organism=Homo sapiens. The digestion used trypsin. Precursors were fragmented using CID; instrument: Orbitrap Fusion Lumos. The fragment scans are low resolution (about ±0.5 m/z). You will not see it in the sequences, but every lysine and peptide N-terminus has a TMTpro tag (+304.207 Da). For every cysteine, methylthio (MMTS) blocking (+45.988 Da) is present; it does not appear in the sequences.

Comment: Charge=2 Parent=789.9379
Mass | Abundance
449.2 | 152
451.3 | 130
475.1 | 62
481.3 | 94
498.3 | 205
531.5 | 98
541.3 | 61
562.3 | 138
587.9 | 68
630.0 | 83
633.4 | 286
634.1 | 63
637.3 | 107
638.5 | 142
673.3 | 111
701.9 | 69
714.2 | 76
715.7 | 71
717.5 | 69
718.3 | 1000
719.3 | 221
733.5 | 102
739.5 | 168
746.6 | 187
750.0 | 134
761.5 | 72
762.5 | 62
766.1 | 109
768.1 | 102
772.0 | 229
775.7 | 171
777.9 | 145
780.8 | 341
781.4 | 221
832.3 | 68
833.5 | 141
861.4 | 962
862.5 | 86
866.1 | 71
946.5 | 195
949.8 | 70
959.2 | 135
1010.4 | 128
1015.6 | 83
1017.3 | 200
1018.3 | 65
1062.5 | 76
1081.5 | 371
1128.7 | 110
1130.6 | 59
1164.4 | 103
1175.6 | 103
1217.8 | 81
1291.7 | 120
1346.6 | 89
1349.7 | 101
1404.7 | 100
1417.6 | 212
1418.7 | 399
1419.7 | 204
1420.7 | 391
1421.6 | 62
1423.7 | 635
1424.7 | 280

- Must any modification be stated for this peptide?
  Negative.

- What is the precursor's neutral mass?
  1577.861 Da = 2 × (m/z − 1.00728).

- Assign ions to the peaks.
  498.3 = y4; 718.3 = y6; 946.5 = y8; 1130.6 = y10; 449.2 = b2; 562.3 = b3; 633.4 = b4; 861.4 = b6; 1010.4 = b7; 1081.5 = b8; 1291.7 = b10; 1404.7 = b11; 481.3 = y4-NH3; 833.5 = y7 or a6; 780.8 = prec-H2O^2; 719.3 = y6 13C; 862.5 = b6 13C

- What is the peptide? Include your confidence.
  - GSLALDCAPLLR (prob. 99%)

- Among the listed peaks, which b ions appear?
  b2, b3, b4, b6, b7, b8, b10 and b11.

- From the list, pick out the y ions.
  y4, y6, y8 and y10.

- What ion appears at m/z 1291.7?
  At m/z 1291.7: b10, corresponding to the first 10 residues (GSLALDCAPL), charge 1+.

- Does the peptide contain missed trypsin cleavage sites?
  Missed cleavages: none.